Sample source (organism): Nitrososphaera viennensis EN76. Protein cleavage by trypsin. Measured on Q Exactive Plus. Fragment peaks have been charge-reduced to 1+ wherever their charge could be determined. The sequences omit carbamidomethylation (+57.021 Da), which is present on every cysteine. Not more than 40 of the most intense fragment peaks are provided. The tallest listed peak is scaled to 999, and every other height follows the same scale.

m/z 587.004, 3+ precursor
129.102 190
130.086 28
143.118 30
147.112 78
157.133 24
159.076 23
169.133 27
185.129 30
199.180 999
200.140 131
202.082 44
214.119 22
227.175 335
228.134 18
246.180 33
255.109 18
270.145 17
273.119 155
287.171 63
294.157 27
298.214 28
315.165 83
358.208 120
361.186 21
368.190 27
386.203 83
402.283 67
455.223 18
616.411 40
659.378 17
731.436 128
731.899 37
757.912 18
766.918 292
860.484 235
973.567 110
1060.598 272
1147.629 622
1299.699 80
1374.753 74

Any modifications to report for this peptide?
None to report.

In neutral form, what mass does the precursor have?
From (m/z − 1.00728) × 3 we get 1757.990 Da.

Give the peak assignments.
147.112: y1 +K | 246.180: y2 +V | 402.283: y3 +R | 616.411: y5 +TI | 731.436: y6 +D | 860.484: y7 +E | 973.567: y8 +L | 1060.598: y9 +S | 1147.629: y10 +S | 659.378: y12++ +GI | 1374.753: y13 +G | 766.918: y15++ +AS | 227.175: b2 +II | 298.214: b3 +A | 129.102: y1-H2O | 130.086: y1-NH3 | 757.912: y15-H2O++ | 199.180: a2 | 157.133: internal IA-CO | 159.076: internal AS | 185.129: internal IA | 202.082: internal SGG | 228.134: internal GGI | 273.119: internal ASGG | 315.165: internal SGGI

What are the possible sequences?
IIASGGISSLEDTIRVK [firm, 99%]

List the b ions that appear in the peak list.
b2 and b3.